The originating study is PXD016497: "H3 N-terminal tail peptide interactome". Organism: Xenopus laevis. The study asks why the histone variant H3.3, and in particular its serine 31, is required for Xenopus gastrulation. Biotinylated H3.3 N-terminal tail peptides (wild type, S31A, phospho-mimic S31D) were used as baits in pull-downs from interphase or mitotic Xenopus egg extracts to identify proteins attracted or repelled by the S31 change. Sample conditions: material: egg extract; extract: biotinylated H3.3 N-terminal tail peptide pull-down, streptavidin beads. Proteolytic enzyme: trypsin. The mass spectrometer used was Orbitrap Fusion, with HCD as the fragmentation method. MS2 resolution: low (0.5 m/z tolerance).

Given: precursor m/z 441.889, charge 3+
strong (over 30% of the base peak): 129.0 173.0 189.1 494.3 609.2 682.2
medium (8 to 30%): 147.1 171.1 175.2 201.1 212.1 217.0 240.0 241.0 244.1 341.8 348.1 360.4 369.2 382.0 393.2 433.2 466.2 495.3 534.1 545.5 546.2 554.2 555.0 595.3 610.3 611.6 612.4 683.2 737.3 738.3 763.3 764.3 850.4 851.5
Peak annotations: 175.2: y1 +R; 393.2: y3 +FA; 494.3: y4 +T; 609.2: y5 +D; 737.3: y6 +K; 369.2: y6(2+); 850.4: y7 +L; 554.2: y9(2+) +QE; 217.0: b2 +SE; 173.0: b3(2+) +Q; 466.2: b8(2+); 189.1: a2; 610.3: y5 iso1
Possible sequences:
1. SEQELKDTFAR - 0.99
Modifications: none | Elemental formula: C56H90N16O21 | Matched intensity: 44% | Backbone bonds with an ion: 8 of 10 | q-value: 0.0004 | Measured neutral mass: 1322.645 Da